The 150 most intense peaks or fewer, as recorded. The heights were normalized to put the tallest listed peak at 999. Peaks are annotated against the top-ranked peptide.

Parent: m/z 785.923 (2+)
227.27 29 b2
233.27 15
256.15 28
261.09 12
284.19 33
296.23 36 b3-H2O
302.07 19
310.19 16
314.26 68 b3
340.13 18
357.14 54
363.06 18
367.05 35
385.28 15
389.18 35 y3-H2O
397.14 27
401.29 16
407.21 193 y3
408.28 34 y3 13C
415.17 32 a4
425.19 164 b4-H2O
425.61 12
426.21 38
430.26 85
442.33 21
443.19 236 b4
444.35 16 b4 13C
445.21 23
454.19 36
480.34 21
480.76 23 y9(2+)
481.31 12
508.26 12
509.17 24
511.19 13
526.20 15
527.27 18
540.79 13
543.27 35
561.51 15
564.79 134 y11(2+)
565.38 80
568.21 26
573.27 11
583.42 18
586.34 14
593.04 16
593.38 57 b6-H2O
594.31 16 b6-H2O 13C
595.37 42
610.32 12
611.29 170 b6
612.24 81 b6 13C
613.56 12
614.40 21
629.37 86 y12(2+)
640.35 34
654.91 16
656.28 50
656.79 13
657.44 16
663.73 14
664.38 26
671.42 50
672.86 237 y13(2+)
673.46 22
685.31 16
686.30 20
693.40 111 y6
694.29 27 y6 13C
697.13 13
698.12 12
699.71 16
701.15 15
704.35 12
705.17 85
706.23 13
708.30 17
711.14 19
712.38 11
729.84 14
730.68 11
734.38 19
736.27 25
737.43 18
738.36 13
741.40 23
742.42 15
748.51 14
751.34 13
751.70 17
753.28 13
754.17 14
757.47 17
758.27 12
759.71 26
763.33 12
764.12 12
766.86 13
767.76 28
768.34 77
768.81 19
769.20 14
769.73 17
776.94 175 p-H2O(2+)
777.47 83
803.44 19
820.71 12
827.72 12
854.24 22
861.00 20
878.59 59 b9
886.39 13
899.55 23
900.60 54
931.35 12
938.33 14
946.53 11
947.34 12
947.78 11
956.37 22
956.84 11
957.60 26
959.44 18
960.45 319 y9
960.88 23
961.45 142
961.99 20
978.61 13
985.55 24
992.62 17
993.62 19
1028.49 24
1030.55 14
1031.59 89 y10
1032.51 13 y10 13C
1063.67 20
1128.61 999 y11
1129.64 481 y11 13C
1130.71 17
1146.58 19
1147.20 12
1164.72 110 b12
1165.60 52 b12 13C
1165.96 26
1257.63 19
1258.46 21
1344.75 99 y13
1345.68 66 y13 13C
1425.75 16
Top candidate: LLSEPAPGINATPYK
Estimated confidence: 0.99
Mods: none; Formula: C72H115N17O22; Explained intensity: 61%; Bonds covered: 7 of 14; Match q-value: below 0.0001; Taxon: Prymnesium parvum; Precursor neutral mass: 1569.831 Da

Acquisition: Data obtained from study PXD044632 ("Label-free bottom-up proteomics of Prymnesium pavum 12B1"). The sample was taken from Prymnesium parvum. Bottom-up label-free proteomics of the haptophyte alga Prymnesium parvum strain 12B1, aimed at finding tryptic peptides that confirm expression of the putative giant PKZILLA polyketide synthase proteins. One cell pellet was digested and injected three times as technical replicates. Sample details: strain: 12B1; material: lyophilized cell pellet; extract: tryptic peptides (urea/SDS lysate). Peptides were produced with trypsin as the protease. Run on Orbitrap Fusion, fragmented with CID. The fragment scans are low resolution (about ±0.5 m/z).